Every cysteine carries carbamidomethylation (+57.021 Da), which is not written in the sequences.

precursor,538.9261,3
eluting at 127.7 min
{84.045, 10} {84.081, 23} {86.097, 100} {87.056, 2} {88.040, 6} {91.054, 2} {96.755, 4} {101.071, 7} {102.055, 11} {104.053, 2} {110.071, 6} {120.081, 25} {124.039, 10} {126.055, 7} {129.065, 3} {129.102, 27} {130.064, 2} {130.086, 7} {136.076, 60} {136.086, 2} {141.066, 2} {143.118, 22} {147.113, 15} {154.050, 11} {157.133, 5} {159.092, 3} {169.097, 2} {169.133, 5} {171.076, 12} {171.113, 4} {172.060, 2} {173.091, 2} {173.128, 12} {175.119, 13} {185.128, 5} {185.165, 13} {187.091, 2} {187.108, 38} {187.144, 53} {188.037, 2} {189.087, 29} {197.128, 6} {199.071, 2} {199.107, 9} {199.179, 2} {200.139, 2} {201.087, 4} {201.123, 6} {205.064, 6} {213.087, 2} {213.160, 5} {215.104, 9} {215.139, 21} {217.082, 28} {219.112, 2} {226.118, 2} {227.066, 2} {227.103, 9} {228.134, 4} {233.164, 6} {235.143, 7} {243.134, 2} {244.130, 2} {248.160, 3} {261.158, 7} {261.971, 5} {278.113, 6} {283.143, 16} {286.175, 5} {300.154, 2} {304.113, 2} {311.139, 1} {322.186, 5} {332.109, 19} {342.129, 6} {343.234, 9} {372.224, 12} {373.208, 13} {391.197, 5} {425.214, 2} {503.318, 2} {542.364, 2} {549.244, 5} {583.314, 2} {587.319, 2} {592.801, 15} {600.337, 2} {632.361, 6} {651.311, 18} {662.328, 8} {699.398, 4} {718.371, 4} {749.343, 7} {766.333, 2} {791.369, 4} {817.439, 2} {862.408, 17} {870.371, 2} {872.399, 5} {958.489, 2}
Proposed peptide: SEDVPEDWDAKPVK (prob. 0.90)
Mods: none; Chemical formula: C71H107N17O26; Calculated monoisotopic mass: 1613.7573 Da; Precursor error: -0.5 ppm; Intensity explained: 22%; Backbone bonds with an ion: 6 of 13; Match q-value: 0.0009; Neutral mass: 1613.756 Da; Order not shown by the fragments: S1-E2, P5-D9, A10-K11, P12-V13
Fragment annotation:
ion	m/z
y1	147.113
y3	343.234
y5	542.364
y10^2	592.801
b2	217.082
b3	332.109
y1-H2O	129.102
y1-NH3	130.086
b2-H2O	199.071
a2	189.087
a3	304.113
imm(E-H2O)	84.045
imm(K-NH3)	84.081
imm(D)	88.040
imm(E)	102.055
imm(W)	159.092

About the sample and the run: The sample derives from Trichoplax sp. H2. Experimental condition: material: whole animals. Proteins were digested with trypsin. Fragmentation was carried out by HCD, with Q Exactive as the instrument.